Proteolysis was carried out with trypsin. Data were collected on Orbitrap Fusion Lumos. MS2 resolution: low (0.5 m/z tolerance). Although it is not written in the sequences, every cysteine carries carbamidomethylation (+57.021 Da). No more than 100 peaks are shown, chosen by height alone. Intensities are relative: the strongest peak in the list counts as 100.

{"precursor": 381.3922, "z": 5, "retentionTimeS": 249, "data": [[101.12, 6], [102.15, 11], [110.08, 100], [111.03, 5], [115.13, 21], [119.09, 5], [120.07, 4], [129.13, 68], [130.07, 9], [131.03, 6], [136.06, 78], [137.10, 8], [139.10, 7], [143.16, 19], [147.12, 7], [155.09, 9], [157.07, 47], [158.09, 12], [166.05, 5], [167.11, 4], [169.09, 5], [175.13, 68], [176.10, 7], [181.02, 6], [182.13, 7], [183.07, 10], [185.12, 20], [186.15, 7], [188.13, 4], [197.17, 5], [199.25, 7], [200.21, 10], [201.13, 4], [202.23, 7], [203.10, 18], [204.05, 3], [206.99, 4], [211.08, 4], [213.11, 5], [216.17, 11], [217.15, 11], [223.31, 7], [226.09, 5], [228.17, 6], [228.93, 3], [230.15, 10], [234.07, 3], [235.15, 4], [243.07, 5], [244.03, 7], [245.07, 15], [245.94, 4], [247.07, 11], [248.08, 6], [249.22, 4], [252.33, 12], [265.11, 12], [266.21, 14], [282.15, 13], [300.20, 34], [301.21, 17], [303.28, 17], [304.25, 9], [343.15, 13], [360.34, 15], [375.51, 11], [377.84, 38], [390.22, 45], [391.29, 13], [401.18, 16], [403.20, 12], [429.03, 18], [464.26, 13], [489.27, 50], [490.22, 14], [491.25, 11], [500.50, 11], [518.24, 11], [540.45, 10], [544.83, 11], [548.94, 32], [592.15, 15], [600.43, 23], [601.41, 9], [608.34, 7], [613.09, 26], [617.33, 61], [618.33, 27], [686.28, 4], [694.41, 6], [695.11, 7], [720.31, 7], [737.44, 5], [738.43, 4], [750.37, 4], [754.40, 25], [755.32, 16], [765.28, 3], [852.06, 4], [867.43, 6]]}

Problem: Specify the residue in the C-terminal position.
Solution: Arginine [R].

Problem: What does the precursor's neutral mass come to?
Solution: 1901.925 Da, found by subtracting 1.00728 from the m/z and multiplying the difference by 5.

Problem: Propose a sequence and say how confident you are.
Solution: SPSDEYKDNLHQVSKR (99%)

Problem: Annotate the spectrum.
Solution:
110.08  imm. H
136.06  imm. Y
175.13  y1
617.33  y5
489.27  y4
157.07  a2 or y1-H2O
390.22  y3
548.94  y9^2+
618.33  y5 iso1
613.09  y10^2+
754.40  y6
185.12  b2
303.28  y2
490.22  y4 iso1
391.29  y3 iso1
867.43  y7
694.41  y11^2+

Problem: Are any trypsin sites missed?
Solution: 2 altogether: after K7 and K15.